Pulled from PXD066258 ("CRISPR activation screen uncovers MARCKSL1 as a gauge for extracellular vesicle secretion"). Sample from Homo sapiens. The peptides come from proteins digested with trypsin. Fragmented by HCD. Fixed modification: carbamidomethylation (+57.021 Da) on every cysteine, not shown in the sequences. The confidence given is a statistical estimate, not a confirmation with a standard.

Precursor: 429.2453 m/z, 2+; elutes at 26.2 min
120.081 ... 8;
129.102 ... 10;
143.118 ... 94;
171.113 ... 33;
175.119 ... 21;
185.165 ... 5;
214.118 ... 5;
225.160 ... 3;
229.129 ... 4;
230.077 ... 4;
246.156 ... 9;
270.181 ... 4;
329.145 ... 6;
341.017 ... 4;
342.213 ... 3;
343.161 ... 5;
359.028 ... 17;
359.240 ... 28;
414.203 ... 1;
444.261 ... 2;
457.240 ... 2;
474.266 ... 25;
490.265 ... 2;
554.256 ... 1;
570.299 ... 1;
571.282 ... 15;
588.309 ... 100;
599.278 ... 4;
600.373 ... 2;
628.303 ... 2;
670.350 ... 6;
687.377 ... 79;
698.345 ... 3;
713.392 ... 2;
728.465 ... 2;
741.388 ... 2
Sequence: GLVNDLAR [0.99]
Modifications: none | Intensity explained: 86% | Measured neutral mass: 856.476 Da | Residues the ladder does not order: G1-L2
Peak assignments: a2 (143.118); b2 (171.113); y1 (175.119); internal VN (214.118); y2-NH3 (229.129); internal ND (230.077); y2 (246.156); b3 (270.181); internal VND (329.145); y3-NH3 (342.213); internal NDL (343.161); y3 (359.240); y4-NH3 (457.240); y4 (474.266); y5-H2O (570.299); y5-NH3 (571.282); y5 (588.309); y6-NH3 (670.350); y6 (687.377)